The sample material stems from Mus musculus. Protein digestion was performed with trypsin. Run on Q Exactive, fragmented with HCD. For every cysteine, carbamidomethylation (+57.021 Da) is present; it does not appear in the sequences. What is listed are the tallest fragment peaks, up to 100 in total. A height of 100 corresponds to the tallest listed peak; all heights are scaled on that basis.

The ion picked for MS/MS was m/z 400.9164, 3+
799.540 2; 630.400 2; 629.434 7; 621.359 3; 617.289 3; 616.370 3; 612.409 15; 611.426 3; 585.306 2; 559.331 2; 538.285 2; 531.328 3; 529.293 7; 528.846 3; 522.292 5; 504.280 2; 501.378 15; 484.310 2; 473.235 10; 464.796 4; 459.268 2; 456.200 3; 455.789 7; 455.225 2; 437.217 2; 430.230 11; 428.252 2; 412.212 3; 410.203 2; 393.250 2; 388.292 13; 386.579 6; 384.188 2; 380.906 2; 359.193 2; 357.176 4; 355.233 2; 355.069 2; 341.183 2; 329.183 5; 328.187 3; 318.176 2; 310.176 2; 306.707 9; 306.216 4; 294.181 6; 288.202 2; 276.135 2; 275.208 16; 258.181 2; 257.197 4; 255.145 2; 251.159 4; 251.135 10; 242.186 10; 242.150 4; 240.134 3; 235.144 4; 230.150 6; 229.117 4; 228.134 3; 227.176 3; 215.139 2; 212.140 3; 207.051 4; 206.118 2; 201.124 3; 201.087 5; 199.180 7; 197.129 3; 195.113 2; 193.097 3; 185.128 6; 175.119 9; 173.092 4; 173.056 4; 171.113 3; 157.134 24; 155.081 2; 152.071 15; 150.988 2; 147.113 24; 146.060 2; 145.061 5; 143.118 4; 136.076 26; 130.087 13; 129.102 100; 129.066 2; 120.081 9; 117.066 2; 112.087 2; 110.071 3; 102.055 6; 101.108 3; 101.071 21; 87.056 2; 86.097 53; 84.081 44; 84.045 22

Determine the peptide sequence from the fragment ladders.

Neutral mass 1199.727 Da (precursor m/z 400.9164, 3+).

y series, C-terminal end first, starting from the mass of water plus a proton (19.018):
y1 147.113: +128.095 = K
y2 275.208: +128.095 = K
y3 388.292: +113.084 = L/I
y4 501.378: +113.086 = L/I
y5 629.434: +128.056 = Q
y7 799.540: +170.106 = a mass that would fit A + V, or G + L/I
From the last y ion to the intact peptide (MH+): 401.19 = a gap, left open

b series (read from the N-terminus; start 1.007, a proton):
b? 145.061: +144.054 = a mass that would fit G + S
b? 473.235: +328.174 = a gap, left open

b 145.061 plus y 799.540 differs from the neutral mass plus two protons by 257.14 = a mass that would fit E + K, or R + T
b 473.235 plus y 799.540 differs from the neutral mass plus two protons by 71.03 = A
b 473.235 plus y 629.434 differs from the neutral mass plus two protons by 99.07 = V

The steps fix [144.054][257.14]AVQLLKK, where a mass stands for residues that they leave open. L stands for leucine or isoleucine, which have the same mass.

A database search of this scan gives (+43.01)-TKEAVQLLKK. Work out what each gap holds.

(+43.01)-T weighs 144.053, for the gap of 144.054.
KE weighs 257.138, for the gap of 257.14.
Peptide mass: 1199.724 Da (calculated).

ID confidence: fairly high
Ions assigned: {"immonium E-H2O": 84.045, "immonium K-NH3": 84.081, "immonium L/I": 86.097, "immonium Q": 101.071, "immonium K": 101.108, "immonium E": 102.055, "a1": 117.066, "y1-H2O": 129.102, "y1-NH3": 130.087, "b1": 145.061, "y1": 147.113, "b2-H2O": 255.145, "y2-H2O": 257.197, "y2-NH3": 258.181, "y2": 275.208, "y5-NH3++": 306.707, "KEA internal": 329.183, "QLL internal": 355.233, "b3-H2O": 384.188, "y3": 388.292, "KEAV internal": 428.252, "b4-H2O": 455.225, "y8-H2O++": 455.789, "y8++": 464.796, "b4": 473.235, "y4": 501.378, "y9++": 528.846, "y5-NH3": 612.409, "y5": 629.434, "y7": 799.540}